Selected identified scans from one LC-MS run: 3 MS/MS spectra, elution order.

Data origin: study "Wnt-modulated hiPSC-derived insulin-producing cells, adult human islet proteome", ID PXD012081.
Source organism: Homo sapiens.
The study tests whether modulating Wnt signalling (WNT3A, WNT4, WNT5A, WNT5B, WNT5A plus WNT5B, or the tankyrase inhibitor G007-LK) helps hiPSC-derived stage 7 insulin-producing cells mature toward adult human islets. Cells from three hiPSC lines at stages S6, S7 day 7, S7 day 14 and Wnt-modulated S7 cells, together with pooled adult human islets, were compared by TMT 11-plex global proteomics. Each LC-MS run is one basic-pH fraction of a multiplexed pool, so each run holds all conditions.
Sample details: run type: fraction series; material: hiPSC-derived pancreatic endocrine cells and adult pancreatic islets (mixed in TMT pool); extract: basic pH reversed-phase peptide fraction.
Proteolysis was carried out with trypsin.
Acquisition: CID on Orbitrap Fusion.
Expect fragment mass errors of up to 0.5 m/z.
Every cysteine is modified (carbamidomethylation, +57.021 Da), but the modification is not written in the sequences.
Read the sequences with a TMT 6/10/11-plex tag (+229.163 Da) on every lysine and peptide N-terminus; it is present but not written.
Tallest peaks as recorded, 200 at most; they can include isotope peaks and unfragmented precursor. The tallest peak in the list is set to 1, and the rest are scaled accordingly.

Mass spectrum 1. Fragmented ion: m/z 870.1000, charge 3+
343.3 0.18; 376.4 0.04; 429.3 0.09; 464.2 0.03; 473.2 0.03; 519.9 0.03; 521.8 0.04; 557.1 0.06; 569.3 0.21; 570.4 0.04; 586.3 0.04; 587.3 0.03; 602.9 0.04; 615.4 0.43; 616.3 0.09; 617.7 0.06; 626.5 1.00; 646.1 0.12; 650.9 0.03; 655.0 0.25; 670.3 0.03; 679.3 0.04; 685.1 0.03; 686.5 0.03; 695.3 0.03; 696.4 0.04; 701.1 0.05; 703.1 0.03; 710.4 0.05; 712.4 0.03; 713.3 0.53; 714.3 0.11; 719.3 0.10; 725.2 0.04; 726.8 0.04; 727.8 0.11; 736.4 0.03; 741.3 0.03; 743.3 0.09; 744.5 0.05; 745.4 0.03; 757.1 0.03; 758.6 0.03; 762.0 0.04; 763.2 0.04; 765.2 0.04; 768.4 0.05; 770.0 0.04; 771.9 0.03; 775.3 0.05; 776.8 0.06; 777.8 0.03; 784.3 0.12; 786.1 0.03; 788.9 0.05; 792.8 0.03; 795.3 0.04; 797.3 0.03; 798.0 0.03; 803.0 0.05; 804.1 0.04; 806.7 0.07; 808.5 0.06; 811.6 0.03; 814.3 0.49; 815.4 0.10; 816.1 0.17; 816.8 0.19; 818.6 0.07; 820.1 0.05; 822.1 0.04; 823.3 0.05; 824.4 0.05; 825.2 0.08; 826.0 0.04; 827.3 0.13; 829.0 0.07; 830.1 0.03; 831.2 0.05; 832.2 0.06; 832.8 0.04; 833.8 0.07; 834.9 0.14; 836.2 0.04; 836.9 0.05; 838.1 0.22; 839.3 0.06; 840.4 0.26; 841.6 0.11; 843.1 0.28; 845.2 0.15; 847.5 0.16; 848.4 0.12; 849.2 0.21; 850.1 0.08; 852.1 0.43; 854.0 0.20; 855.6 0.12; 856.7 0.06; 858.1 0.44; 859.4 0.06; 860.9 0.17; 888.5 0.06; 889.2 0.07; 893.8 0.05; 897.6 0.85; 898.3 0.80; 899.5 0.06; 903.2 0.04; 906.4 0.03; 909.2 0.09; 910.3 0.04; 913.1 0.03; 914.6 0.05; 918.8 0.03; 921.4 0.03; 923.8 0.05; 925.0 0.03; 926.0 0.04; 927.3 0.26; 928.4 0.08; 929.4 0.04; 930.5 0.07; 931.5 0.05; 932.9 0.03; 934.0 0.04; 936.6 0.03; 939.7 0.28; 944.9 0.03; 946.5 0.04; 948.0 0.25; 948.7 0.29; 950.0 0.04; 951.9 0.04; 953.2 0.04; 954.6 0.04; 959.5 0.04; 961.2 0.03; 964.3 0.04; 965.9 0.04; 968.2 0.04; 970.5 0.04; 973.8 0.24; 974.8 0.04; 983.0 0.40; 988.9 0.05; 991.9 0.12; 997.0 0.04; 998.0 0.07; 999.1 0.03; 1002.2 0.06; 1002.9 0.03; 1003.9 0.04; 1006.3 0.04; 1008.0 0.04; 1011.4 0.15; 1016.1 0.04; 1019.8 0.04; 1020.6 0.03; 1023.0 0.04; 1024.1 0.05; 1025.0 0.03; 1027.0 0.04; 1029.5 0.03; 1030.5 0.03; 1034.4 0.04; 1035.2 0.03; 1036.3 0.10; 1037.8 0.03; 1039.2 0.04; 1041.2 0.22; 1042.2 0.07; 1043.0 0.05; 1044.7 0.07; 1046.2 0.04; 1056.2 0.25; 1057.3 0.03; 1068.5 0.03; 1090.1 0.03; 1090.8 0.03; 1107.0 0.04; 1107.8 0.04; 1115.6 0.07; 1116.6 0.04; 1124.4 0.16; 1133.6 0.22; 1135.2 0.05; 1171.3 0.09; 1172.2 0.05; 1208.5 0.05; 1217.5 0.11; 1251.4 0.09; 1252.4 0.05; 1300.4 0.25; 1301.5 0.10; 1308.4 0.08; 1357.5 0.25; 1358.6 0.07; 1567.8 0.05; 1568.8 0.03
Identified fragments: [(343.3, "y3"), (569.3, "y5"), (713.3, "y7"), (814.3, "y8"), (1041.2, "y10"), (1251.4, "y12"), (626.5, "y12^2+"), (1308.4, "y13"), (655.0, "y13^2+"), (719.3, "y14^2+"), (429.3, "b2"), (615.4, "b3"), (840.4, "b5"), (1056.2, "b7"), (1171.3, "b8"), (1300.4, "b9"), (1357.5, "b10"), (727.8, "b11^2+"), (784.3, "b12^2+"), (897.6, "b14^2+"), (991.9, "b16^2+"), (1133.6, "b19^2+"), (1217.5, "b21^2+"), (983.0, "b16-H2O^2+"), (1011.4, "b17-H2O^2+"), (1124.4, "b19-H2O^2+"), (909.2, "b6-H2O or y9-H2O"), (927.3, "y9 or b6"), (948.7, "y18^2+ or b15^2+"), (570.4, "y5 isotope"), (616.3, "b3 isotope"), (714.3, "y7 isotope"), (815.4, "y8 isotope"), (1042.2, "y10 isotope"), (1057.3, "b7 isotope"), (1172.2, "b8 isotope"), (1252.4, "y12 isotope"), (1301.5, "b9 isotope"), (1358.6, "b10 isotope")]
Leading candidate: AQWPQSEDEGPLNLTSGPEPAR (very high, 99%)
Chemical formula: C110[13C]4H175N30[15N]O39; Theoretical neutral mass: 2607.2768 Da; Bonds covered: 15 of 21; Species: Homo sapiens

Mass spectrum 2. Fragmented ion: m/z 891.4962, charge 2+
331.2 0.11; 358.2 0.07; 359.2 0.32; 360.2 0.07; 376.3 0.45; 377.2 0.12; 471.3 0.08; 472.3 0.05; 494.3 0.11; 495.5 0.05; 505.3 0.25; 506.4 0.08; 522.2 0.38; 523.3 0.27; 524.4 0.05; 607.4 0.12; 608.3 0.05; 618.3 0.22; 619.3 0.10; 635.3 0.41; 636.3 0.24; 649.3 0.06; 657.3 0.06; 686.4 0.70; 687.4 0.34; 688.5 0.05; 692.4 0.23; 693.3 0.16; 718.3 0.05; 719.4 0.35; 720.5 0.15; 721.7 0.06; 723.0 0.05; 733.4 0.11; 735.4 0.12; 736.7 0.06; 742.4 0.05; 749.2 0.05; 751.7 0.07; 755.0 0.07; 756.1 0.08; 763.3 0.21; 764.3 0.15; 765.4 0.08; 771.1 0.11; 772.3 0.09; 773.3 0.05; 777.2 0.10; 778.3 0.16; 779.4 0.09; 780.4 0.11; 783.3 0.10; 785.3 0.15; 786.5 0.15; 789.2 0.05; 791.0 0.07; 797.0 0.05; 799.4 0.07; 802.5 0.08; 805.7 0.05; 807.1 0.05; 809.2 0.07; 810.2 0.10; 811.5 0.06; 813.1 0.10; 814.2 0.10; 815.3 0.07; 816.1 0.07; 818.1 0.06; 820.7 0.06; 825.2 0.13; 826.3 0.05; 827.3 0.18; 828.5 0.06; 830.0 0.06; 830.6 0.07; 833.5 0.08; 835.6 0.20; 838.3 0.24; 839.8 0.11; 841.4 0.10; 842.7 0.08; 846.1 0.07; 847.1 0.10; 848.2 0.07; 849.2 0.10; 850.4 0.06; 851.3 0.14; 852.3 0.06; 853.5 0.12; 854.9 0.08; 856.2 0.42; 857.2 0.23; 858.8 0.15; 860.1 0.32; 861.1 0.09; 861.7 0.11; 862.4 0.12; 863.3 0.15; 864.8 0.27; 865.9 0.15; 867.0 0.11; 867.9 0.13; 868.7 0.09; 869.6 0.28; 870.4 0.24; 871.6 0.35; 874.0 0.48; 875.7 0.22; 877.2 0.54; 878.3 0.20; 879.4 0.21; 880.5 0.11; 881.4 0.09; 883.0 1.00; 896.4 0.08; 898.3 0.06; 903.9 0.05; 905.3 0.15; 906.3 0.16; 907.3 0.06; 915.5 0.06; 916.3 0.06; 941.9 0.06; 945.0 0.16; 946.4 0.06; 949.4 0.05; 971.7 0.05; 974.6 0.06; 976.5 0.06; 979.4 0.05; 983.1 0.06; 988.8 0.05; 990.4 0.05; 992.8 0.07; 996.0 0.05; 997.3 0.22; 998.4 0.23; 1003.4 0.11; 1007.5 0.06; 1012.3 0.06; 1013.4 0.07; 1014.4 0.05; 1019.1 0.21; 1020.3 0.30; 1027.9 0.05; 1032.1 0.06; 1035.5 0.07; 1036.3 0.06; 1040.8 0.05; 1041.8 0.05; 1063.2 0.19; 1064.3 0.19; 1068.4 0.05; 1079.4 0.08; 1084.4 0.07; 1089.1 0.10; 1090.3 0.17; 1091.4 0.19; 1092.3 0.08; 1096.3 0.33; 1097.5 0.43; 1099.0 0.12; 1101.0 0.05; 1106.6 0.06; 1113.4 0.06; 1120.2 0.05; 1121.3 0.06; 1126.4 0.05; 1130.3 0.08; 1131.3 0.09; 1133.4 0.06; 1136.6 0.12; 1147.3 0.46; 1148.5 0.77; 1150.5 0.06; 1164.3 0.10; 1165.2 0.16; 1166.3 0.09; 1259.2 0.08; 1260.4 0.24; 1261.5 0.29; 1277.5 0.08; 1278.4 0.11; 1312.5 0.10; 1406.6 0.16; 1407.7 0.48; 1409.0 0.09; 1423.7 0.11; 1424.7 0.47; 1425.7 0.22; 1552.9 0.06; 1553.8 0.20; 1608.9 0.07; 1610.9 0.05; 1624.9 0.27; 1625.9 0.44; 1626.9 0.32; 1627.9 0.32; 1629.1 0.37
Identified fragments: [(376.3, "y1"), (505.3, "y2"), (618.3, "y3"), (719.4, "y4"), (1423.7, "y10"), (359.2, "b1"), (522.2, "b2"), (635.3, "b3"), (692.4, "b4"), (1277.5, "b9"), (1406.6, "b10"), (358.2, "y1-H2O"), (331.2, "a1"), (494.3, "a2"), (607.4, "a3"), (1035.5, "a7"), (360.2, "b1 isotope"), (377.2, "y1 isotope"), (506.4, "y2 isotope"), (619.3, "y3 isotope"), (720.5, "y4 isotope")]
Leading candidate: EYLGANWTLEK (very high, 99%)
Chemical formula: C77[13C]8H130N16[15N]2O23; Theoretical neutral mass: 1780.9765 Da; Bonds covered: 8 of 10; Species: Homo sapiens

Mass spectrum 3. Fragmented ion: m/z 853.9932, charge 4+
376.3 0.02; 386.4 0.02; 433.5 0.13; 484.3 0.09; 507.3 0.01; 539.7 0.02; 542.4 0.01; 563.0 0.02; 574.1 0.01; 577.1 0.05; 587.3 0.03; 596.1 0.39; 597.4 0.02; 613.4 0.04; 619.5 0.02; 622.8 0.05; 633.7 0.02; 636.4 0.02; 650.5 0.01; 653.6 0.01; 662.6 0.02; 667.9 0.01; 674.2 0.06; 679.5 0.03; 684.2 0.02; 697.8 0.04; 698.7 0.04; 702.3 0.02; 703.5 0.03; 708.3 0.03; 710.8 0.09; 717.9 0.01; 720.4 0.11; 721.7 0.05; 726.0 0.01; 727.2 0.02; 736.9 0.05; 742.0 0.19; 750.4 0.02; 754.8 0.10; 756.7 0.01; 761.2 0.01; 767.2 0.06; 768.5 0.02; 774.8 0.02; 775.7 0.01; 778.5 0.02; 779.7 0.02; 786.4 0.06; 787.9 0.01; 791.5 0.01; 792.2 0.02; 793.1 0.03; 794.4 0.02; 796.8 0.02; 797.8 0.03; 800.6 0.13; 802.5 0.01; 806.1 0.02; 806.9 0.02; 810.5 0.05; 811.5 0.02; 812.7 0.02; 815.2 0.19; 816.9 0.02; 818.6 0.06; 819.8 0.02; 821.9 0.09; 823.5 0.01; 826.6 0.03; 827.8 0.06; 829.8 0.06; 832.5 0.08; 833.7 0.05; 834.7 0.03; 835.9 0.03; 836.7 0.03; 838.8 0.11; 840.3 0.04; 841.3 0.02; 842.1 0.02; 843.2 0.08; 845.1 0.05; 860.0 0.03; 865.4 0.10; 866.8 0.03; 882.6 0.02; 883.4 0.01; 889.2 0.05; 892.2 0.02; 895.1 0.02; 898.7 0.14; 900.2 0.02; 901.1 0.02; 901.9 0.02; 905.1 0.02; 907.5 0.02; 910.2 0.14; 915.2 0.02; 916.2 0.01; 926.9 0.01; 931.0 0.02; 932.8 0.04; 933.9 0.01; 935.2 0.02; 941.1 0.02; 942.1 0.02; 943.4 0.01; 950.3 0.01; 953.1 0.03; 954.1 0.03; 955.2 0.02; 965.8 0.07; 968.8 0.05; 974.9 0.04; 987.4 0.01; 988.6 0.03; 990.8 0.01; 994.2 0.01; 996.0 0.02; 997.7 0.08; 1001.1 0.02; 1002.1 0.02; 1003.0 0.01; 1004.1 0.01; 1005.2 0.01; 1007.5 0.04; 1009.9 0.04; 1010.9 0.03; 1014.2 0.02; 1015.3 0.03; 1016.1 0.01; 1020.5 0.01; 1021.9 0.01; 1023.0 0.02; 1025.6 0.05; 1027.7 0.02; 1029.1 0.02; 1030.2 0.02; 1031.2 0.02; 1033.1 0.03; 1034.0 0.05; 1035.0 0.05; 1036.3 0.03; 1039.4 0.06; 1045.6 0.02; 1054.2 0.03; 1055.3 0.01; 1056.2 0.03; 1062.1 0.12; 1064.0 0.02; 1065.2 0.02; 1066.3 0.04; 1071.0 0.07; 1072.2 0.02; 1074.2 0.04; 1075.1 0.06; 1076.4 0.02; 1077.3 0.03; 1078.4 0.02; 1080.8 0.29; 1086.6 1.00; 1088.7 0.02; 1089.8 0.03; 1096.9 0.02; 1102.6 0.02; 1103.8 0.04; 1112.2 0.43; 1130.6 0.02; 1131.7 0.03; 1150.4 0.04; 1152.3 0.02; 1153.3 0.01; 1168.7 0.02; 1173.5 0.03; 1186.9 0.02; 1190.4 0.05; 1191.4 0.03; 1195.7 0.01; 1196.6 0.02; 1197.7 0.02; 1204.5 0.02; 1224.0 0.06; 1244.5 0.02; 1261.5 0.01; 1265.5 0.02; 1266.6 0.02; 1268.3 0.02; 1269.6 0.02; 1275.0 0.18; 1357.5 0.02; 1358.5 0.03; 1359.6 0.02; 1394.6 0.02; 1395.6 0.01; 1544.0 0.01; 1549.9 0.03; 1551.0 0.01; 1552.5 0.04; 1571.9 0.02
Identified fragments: [(720.4, "y6"), (596.1, "y8^2+"), (710.8, "y10^2+"), (1275.0, "y18^2+"), (750.4, "b2"), (865.4, "b3"), (433.5, "b3^2+"), (1112.2, "b13^2+"), (742.0, "b13^3+"), (898.7, "b15^3+"), (1080.8, "b20^3+"), (754.8, "y15^3+ or b9^2+")]
Leading candidate: YKDGTELELKENDIKPLTSFR (very high, 99%)
Chemical formula: C143[13C]16H258N32[15N]4O45; Theoretical neutral mass: 3411.9425 Da; Bonds covered: 6 of 20; Species: Homo sapiens